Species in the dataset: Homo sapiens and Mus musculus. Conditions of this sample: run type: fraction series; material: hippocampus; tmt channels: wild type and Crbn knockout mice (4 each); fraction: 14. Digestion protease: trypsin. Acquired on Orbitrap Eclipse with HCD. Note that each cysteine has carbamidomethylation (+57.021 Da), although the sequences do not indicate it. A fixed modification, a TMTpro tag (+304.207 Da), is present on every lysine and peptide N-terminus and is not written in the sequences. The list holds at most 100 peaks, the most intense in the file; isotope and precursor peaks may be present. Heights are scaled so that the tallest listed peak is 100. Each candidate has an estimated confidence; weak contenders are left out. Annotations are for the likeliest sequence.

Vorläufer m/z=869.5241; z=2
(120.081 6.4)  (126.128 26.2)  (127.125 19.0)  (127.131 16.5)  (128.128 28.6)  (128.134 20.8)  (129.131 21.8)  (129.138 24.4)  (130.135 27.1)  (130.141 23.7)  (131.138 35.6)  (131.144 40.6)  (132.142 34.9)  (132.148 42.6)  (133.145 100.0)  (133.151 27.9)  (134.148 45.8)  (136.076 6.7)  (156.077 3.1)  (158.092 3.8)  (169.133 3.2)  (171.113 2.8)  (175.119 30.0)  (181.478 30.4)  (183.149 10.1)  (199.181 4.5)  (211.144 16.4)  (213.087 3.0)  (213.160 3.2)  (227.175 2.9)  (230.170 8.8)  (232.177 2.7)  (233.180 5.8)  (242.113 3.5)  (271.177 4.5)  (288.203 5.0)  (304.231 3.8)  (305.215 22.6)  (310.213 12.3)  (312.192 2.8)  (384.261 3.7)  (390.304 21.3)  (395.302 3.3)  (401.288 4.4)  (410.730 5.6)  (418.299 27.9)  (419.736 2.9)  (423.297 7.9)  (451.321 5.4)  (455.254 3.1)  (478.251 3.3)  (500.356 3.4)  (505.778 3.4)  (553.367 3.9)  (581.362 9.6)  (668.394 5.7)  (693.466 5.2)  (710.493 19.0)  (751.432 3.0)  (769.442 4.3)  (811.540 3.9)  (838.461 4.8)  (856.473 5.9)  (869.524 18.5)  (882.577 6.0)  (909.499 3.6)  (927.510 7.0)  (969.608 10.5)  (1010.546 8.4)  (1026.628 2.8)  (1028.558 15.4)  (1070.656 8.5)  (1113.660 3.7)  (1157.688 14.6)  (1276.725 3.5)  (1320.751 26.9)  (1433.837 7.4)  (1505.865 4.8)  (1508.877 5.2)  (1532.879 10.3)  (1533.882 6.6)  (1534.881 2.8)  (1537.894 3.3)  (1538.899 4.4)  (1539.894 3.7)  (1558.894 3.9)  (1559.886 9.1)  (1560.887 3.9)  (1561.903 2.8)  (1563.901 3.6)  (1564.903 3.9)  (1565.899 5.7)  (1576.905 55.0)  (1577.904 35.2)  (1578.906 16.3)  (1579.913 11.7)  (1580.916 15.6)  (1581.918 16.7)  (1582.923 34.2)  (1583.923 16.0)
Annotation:
mz,ion
133.145,reporter ion
134.148,reporter ion
132.148,reporter ion
131.144,reporter ion
131.138,reporter ion
132.142,reporter ion
175.119,y1
128.128,reporter ion
133.151,reporter ion
418.299,b1
130.135,reporter ion
1320.751,y12
126.128,reporter ion
129.138,reporter ion
130.141,reporter ion
305.215,cleaved tag
129.131,reporter ion
390.304,a1
128.134,reporter ion
127.125,reporter ion
710.493,y6
869.524,precursor++
127.131,reporter ion
211.144,int(PL)
1028.558,b7
1157.688,y11
310.213,int(PLV)
969.608,y9
183.149,int(PL-CO)
581.362,b2
1070.656,y10
1010.546,b7-H2O
423.297,int(PLVL)
927.510,b6
136.076,Imm-Y
882.577,y8
856.473,b5
668.394,b3
693.466,y6-NH3
288.203,y2
838.461,b5-H2O
271.177,y2-NH3
199.181,int(LL-CO)
401.288,y3
769.442,b4
811.540,y7
553.367,a2
158.092,y1-NH3
384.261,y3-NH3
909.499,b6-H2O
500.356,y4
213.160,int(LV)
751.432,b4-H2O
227.175,int(LL)
312.192,int(TPL)
Call: LYSTSATPLVLLR, probability 0.99
Precursor mass error: -1.4 ppm
Backbone bonds with an ion: 11 of 12
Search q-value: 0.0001
Taxon: Mus musculus
Neutral mass: 1737.034 Da
Stretches of unproven order: P8-L9